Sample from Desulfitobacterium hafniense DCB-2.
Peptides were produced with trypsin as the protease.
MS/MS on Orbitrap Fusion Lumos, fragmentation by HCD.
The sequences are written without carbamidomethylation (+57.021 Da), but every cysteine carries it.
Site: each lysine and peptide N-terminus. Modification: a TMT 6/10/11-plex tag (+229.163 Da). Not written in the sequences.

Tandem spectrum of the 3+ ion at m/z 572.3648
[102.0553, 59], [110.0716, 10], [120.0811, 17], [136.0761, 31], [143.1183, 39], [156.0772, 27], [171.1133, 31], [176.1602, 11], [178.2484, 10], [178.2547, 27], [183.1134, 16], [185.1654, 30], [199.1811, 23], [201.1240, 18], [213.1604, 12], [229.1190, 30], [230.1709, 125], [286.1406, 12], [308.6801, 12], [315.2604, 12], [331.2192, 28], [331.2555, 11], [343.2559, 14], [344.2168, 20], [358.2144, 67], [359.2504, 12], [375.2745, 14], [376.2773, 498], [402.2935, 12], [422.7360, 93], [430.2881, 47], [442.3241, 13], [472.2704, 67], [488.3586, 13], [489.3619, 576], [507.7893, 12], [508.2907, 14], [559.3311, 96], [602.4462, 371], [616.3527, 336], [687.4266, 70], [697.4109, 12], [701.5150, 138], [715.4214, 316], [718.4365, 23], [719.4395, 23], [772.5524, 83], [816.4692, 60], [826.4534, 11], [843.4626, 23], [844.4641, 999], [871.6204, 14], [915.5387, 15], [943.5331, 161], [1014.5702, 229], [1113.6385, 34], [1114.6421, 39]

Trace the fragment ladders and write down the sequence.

Precursor neutral mass is 1714.073 Da (m/z 572.3648, charge state 3+).

y ladder as read from the C-terminus, with water plus a proton (19.018) as the base:
y1 376.2773: +357.2595 = K(+229.16)
y2 489.3619: +113.0846 = L/I
y3 602.4462: +113.0843 = L/I
y4 701.5150: +99.0688 = V
y5 772.5524: +71.0374 = A
y6 871.6204: +99.0680 = V
Delta (MH+ - last y): 843.46 = a gap, left open

b series (read from the N-terminus; start 1.007, a proton):
b1 331.2192: +330.2119 = T with the terminal +229.16
b2 430.2881: +99.0689 = V
b3 559.3311: +129.0430 = E
b4 616.3527: +57.0216 = G
b5 715.4214: +99.0687 = V
b6 844.4641: +129.0427 = E
b7 943.5331: +99.0690 = V
b8 1014.5702: +71.0371 = A
b9 1113.6385: +99.0683 = V
Between the last b ion and the whole peptide (MH+ - H2O): 583.43 = a gap, left open

With a calculated mass of 1714.065 Da, TVEGVEVAVLLK is the matched peptide. Telling L from I takes more than these masses.

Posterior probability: 0.99
Labelled peaks: immonium E at 102.06 | VA-CO internal at 143.12 | VA internal at 171.11 | VL-CO internal at 185.17 | VE-CO internal at 201.12 | VL internal at 213.16 | VE internal at 229.12 | cleaved tag at 230.17 | VEG internal at 286.14 | b1 at 331.22 | y1-NH3 at 359.25 | y1 at 376.28 | a2 at 402.29 | b2 at 430.29 | y2 at 489.36 | b3 at 559.33 | y3 at 602.45 | b4 at 616.35 | a5 at 687.43 | b5-H2O at 697.41 | y4 at 701.52 | b5 at 715.42 | y5 at 772.55 | a6 at 816.47 | b6-H2O at 826.45 | b6 at 844.46 | y6 at 871.62 | a7 at 915.54 | b7 at 943.53 | b8 at 1014.57 | b9 at 1113.64 | b9 13C at 1114.64